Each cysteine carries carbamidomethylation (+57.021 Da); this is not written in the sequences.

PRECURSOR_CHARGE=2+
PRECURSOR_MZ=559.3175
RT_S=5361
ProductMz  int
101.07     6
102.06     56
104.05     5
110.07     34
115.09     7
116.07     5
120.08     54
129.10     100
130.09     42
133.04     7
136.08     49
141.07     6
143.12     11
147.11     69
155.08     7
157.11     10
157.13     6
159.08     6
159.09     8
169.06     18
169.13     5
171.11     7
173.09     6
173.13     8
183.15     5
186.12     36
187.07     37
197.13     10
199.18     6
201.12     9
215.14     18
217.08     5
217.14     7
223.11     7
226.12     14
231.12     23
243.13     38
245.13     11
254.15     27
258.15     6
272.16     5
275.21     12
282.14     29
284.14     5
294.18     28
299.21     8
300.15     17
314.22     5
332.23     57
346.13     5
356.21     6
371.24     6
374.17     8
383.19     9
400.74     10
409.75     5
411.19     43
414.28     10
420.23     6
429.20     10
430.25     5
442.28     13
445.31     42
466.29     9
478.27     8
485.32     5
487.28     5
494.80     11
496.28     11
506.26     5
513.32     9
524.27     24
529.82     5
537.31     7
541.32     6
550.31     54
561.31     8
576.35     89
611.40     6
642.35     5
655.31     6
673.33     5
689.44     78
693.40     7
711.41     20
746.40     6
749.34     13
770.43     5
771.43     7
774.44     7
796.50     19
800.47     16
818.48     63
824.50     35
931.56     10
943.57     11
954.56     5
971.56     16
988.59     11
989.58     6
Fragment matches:
y1 147.11
y2 275.21
y3 332.23
y4 445.31
y5 576.35
y6 689.44
y7 818.48
y7²⁺ 409.75
y8 931.56
y8²⁺ 466.29
y9 988.59
y9²⁺ 494.80
b2 187.07
b3 300.15
b4 429.20
b6 673.33
y1-H2O 129.10
y1-NH3 130.09
y3-H2O 314.22
y7-H2O 800.47
y7-H2O²⁺ 400.74
y9-NH3 971.56
b2-H2O 169.06
b3-H2O 282.14
b4-H2O 411.19
b5-H2O 524.27
b6-H2O 655.31
a1 102.06
a2 159.08
a3 272.16
precursor-H2O²⁺ 550.31
internal GL-CO 143.12
internal GL 171.11
internal GK 186.12
internal LE-CO 215.14
internal IM-CO 217.14
internal LE 243.13
internal IM 245.13
internal IGK 299.21
internal EIM 374.17
internal MIGK 430.25
imm(M) 104.05
Candidate peptides: {"EGLEIMIGKK": "very strong, 99%"}
Modifications: none; Calculated monoisotopic mass: 1116.6213 Da; Mass error: -0.7 ppm; From protein: Ubiquitin carboxyl-terminal hydrolase CYLD (CYLD, Q9NQC7); Residues: 582-591; Protein's organism: Homo sapiens; Observed mass: 1116.620 Da; Residues whose order the peaks leave open: none

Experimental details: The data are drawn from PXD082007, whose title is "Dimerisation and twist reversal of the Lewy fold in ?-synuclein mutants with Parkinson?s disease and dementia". This one is from Homo sapiens. Experimental condition: material: brain; extract: sarkosyl-insoluble fraction; clinical group: Parkinson's disease; method: label-free LC-MS/MS, Q Exactive Plus. Digestion enzyme: trypsin. Fragmentation | HCD.